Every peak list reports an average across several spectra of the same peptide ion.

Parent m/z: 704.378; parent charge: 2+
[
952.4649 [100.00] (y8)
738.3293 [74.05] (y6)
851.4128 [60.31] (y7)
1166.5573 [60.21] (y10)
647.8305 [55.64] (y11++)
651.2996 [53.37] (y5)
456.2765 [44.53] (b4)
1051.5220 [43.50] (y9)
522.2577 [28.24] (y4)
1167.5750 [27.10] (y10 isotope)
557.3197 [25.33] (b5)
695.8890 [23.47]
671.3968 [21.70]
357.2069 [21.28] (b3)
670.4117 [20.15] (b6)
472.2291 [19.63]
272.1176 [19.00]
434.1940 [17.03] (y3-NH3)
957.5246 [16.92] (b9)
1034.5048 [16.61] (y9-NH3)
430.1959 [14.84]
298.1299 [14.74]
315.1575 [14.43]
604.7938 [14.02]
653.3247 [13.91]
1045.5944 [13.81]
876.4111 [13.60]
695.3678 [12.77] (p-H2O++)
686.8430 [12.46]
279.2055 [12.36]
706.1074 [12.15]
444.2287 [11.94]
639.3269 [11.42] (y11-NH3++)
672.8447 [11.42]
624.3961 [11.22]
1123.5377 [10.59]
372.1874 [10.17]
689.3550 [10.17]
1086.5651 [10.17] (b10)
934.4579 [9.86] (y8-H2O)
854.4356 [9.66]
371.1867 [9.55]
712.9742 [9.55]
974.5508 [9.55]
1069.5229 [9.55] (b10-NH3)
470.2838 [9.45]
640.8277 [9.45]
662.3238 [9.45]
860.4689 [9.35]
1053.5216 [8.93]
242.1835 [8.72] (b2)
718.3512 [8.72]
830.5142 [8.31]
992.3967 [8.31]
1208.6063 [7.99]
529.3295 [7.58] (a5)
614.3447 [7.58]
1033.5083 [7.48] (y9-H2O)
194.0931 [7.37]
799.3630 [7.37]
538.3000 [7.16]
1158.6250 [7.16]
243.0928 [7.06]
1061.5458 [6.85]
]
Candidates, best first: {"LKDVTLSEAEFR": "99%"}
Share of listed intensity explained: 62%
Stretches of unproven order: F11-R12

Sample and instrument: The sample was taken from Zea mays. Tandem mass spectra were obtained by CID.